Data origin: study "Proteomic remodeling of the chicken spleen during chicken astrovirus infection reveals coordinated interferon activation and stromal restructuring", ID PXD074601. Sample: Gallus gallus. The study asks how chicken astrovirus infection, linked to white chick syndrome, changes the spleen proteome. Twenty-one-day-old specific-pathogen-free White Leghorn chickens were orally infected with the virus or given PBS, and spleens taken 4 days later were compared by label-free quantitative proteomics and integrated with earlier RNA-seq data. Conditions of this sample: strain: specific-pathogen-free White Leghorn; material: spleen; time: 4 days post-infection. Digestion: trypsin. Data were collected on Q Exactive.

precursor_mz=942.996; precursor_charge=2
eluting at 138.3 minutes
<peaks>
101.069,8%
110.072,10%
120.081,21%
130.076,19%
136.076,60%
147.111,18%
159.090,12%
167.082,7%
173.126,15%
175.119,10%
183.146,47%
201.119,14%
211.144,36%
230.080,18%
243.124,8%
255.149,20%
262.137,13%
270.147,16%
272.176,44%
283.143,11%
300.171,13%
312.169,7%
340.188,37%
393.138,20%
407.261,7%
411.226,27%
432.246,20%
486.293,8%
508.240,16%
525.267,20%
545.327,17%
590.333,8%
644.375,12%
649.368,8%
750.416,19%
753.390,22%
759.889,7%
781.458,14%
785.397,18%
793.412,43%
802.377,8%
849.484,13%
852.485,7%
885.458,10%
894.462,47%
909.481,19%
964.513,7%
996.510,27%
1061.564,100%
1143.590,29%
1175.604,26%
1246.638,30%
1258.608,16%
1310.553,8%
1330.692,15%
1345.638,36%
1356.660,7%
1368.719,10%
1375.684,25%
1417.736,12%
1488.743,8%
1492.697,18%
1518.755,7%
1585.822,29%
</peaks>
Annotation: 1061.564: y(9) | 272.176: a(2) | 793.412: y(14)++ | 340.188: int. PLE | 1246.638: y(11) | 1585.822: y(14) | 411.226: int. PLEA | 1175.604: y(10) | 1375.684: y(12) | 120.081: Imm-F | 525.267: int. PLEAN | 750.416: y(6) | 147.111: y(1) | 300.171: b(2) | 849.484: y(7) | 159.090: Imm-W | 649.368: y(5) | 964.513: y(8) | 407.261: y(3)
Assignment: WLPLEANPDVTNQFLK
Posterior probability: 0.99
Other contenders: none found
Mods: none; Molecular formula: C88H133N21O25; Calculated mass: 1883.9781 Da; Intensity explained: 40%; Backbone bonds with an ion: 11 of 15; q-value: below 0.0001; Neutral mass: 1883.977 Da; Order not shown by the fragments: W1-L2, P3-L4, N12-Q13, F14-L15